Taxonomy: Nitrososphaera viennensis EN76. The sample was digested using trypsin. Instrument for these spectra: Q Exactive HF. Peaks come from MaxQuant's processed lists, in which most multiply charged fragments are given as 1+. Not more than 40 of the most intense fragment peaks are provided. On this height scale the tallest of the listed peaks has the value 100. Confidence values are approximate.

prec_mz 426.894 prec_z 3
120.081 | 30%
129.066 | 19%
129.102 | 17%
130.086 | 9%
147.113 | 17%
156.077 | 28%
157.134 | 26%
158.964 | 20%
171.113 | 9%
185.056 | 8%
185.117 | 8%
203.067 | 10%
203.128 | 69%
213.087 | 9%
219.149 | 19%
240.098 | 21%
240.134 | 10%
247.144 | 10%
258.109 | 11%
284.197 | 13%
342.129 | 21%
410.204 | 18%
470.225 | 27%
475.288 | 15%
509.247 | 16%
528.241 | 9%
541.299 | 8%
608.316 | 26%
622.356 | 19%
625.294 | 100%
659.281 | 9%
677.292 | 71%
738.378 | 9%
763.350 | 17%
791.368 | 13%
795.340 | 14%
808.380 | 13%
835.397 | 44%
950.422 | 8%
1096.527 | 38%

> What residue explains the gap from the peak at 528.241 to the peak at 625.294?
It works out to 97.053, which fits proline (P) (residue mass 97.053).

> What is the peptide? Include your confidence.
1) EQIGLIPDEKH 99%

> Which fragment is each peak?
156.077 = y1 | 240.098 = b2-H2O | 258.109 = b2 | 284.197 = internal IGL | 342.129 = internal PDE | 410.204 = b4-H2O | 470.225 = internal PDEK | 528.241 = y4 | 541.299 = b5 | 625.294 = y5 | 738.378 = y6

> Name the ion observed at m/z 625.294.
Identity of m/z 625.294: y5 - the last 5 residues (PDEKH), charge 1+.

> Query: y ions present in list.
y1, y4, y5 and y6.

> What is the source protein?
Uncharacterized protein (NVIE_004540, A0A060HGB8), residues 70 to 80.